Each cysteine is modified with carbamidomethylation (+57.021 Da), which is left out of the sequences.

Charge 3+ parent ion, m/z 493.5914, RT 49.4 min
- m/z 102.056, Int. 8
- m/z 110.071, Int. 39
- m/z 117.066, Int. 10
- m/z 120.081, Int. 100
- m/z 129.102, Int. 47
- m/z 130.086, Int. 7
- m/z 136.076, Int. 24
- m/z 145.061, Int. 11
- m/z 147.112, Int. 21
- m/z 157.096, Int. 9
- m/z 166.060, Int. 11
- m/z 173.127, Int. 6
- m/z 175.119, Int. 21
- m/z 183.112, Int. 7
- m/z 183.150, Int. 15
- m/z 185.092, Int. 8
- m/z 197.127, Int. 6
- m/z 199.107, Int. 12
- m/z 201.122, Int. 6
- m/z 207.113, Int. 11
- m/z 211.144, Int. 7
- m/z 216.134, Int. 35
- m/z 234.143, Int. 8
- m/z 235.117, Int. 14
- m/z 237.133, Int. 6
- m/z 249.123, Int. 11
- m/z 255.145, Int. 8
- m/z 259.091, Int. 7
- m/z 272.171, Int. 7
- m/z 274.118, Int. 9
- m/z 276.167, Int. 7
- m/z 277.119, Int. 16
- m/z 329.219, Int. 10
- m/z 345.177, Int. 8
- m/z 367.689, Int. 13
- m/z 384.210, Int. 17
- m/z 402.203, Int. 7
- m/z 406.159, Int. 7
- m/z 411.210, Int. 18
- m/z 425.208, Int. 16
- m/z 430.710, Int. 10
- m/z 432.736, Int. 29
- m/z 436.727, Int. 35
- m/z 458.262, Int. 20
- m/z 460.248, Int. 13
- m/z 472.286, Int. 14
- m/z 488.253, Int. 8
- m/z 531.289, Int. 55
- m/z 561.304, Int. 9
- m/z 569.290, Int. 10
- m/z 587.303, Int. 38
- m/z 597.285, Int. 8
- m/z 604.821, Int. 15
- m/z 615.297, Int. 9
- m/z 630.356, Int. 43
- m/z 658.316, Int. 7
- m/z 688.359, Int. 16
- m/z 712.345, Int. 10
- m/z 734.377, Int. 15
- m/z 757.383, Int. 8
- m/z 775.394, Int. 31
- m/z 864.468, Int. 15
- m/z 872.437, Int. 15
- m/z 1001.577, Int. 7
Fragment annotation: 175.119 [y1 +R], 272.171 [y2 +P], 460.248 [y4 +TS], 531.289 [y5 +A], 630.356 [y6 +V], 384.210 [y7++ +H], 864.468 [y8 +P], 432.736 [y8++], 561.304 [y10++ +KE], 604.821 [y11++ +S], 615.297 [b5], 712.345 [b6 +P], 425.208 [b7++ +H], 255.145 [y2-NH3], 488.253 [y9-H2O++], 235.117 [b4-NH3++], 597.285 [b5-H2O], 587.303 [a5], 329.219 [internal LSK], 345.177 [internal SKE], 458.262 [internal LSKE], 102.056 [immonium E], 110.071 [immonium H]
Peptide call: (+27.99)-ELSKEPHVATSPR
Probability correct: 75%
Runners-up: none close
Precursor neutral mass: 1477.752 Da

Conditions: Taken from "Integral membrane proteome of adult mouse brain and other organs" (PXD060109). Derived from Mus musculus. Conditions of this sample: genotype: wild type; material: intestine; extract: integral membrane fraction (carbonate-extracted); time: adult. Digest: trypsin.